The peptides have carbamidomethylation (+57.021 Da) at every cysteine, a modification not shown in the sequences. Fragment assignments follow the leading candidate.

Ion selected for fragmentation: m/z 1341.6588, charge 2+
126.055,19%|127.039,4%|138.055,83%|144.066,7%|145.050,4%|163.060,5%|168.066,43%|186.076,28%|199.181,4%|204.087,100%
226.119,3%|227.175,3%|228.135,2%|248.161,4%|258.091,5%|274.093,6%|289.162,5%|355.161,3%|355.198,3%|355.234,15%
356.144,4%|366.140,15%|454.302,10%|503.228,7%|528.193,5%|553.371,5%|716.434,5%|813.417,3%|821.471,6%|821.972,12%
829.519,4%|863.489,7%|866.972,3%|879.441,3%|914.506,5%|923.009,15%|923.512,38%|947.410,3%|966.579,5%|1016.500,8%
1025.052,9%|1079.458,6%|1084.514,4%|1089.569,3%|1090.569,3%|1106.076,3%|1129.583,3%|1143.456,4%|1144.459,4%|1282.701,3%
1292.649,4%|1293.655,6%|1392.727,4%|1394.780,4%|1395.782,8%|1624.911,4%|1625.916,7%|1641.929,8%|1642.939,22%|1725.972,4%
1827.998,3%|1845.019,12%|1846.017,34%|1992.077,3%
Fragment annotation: 204.087 (oxonium HexNAc), 138.055 (oxonium HexNAc fragment), 168.066 (oxonium HexNAc-2H2O), 186.076 (oxonium HexNAc-H2O), 366.140 (oxonium HexHexNAc), 355.234 (b3), 923.009 (Y1^2), 1845.019 (Y1), 454.302 (b4), 1641.929 (Y0), 144.066 (oxonium HexNAc fragment), 821.471 (Y0^2), 528.193 (oxonium Hex2HexNAc), 553.371 (b5), 966.579 (b8), 716.434 (b6), 248.161 (y2), 829.519 (b7), 199.181 (a2), 1394.780 (b12), 1090.569 (y9+i), 813.417 (y7), 227.175 (b2), 1089.569 (y9), 228.135 (internal-QV)
Shortlist:
#1 LLQVVYLHSNNITK, glycosylated (about 1038 Da of glycan, composition uncertain), taking the precursor as the M+2 isotope peak	0.90
Observed mass: 2681.303 Da

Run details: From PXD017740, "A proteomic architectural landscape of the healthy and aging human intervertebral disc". The sample was taken from Homo sapiens. Sample conditions: material: intervertebral disc; extract: 4M guanidine hydrochloride extract, tryptic peptides; fraction: high pH reversed-phase fraction 2. Enzyme used for proteolysis: trypsin. Tandem mass spectra were obtained on Orbitrap Fusion Lumos by means of HCD fragmentation.